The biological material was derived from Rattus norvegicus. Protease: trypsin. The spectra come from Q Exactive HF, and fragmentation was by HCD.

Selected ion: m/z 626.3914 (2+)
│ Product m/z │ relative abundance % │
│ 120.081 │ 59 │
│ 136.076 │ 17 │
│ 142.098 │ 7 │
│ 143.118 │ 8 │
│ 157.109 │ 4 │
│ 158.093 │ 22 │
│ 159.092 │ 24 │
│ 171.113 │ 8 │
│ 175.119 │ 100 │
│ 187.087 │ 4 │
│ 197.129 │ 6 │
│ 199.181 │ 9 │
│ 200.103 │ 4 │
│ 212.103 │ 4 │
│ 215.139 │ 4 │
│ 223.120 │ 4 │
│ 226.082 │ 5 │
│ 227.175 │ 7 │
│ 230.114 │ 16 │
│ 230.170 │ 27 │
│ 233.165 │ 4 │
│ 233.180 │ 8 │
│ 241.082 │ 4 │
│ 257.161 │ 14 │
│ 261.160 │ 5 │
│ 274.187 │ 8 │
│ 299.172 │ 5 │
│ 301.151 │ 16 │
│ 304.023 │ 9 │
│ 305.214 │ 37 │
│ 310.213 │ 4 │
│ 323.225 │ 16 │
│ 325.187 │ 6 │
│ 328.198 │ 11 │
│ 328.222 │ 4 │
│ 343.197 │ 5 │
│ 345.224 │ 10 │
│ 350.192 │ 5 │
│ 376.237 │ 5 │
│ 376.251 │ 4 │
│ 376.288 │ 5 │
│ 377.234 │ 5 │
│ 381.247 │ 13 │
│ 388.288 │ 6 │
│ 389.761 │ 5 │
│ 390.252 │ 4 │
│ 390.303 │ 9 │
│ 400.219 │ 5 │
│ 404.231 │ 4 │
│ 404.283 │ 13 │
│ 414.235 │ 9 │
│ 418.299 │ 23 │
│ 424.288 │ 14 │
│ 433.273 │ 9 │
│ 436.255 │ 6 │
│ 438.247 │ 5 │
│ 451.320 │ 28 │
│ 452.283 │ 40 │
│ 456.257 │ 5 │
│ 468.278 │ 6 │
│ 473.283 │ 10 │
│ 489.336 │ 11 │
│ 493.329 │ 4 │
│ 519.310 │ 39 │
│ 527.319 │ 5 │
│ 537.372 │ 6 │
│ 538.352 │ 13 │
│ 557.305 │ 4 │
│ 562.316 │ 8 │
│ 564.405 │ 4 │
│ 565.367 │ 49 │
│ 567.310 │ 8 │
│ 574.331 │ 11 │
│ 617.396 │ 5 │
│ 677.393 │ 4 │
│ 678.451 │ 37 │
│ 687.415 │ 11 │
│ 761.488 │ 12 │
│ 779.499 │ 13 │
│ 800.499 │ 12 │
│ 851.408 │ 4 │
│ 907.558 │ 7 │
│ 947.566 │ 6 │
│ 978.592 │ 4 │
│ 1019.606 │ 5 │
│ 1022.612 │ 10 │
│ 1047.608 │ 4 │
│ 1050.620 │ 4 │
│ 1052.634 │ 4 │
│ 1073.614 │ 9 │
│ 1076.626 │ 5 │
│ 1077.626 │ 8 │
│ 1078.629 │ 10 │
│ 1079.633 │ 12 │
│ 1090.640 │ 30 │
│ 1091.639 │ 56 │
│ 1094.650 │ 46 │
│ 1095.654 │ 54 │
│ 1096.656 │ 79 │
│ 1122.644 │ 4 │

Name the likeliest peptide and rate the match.
1) [TMTpro]-FLLTQAVR (confidence 99%)

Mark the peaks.
120.081 Imm-F
157.109 y1-H2O
158.093 y1-NH3
175.119 y1
257.161 y2-NH3
274.187 y2
299.172 int(QAV)
301.151 int(TQA)
305.214 tag ion
310.213 int(LLT-H2O)
325.187 int(LTQ-H2O)
328.198 y3-NH3
328.222 int(LLT)
343.197 int(LTQ)
345.224 y3
400.219 int(TQAV)
414.235 int(LTQA)
424.288 a1
452.283 b1
456.257 y4-NH3
473.283 y4
537.372 a2
557.305 y5-NH3
565.367 b2
574.331 y5
678.451 b3
687.415 y6
761.488 b4-H2O
779.499 b4
800.499 y7
907.558 b5
978.592 b6

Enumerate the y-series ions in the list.
y1, y2, y3, y4, y5, y6 and y7.

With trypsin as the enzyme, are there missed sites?
Missed cleavages: none.